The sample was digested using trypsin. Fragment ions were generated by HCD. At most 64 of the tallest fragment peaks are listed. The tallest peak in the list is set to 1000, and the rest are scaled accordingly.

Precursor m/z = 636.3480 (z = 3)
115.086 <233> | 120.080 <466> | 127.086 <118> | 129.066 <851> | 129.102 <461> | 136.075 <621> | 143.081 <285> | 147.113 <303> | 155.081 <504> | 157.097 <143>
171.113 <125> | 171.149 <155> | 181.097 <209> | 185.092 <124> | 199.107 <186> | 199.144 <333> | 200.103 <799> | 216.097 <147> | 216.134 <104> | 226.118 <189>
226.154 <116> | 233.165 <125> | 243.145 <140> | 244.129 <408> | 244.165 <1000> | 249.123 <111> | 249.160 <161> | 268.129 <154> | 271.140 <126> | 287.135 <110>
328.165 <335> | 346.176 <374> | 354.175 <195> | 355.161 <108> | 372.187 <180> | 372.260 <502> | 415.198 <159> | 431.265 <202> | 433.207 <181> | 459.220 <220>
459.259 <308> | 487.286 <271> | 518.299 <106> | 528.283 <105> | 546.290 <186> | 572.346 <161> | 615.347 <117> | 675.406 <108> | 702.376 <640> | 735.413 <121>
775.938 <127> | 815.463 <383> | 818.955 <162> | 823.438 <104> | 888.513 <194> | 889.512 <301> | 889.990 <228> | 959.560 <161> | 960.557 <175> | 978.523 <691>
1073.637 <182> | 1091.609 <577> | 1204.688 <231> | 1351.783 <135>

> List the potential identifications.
{"GAAASPTFLLYLSQN[Deamidated]KPK": "98%"}

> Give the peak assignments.
AA-CO internal at 115.086 | imm F at 120.080 | b2 at 129.066 | y1-H2O at 129.102 | imm Y at 136.075 | AA internal at 143.081 | y1 at 147.113 | SP-CO internal at 157.097 | PT-CO internal at 171.113 | PT-H2O internal at 181.097 | SP internal at 185.092 | PT internal at 199.107 | b3 at 200.103 | SQ internal at 216.097 | N[Deamidated]K-CO internal at 216.134 | y2-H2O at 226.154 | a4 at 243.145 | N[Deamidated]K internal at 244.129 | y2 at 244.165 | TF internal at 249.123 | b4 at 271.140 | PTF-H2O internal at 328.165 | PTF internal at 346.176 | QN[Deamidated]K internal at 372.187 | y3 at 372.260 | SPTF internal at 433.207 | SQN[Deamidated]K internal at 459.220 | PTFL internal at 459.259 | y4 at 487.286 | PTFLL internal at 572.346 | y5 at 615.347 | y6 at 702.376 | y7 at 815.463 | y14++ at 818.955 | b16-H2O++ at 823.438 | y16++ at 889.990 | y8 at 978.523 | y9 at 1091.609 | y10 at 1204.688

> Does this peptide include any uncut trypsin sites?
No, none.

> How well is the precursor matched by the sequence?
The theoretical value, m/z 636.3473, yields a relative error of +1.1 ppm.

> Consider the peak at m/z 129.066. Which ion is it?
m/z 129.066: b2, the first 2 residues (GA), charge 1+.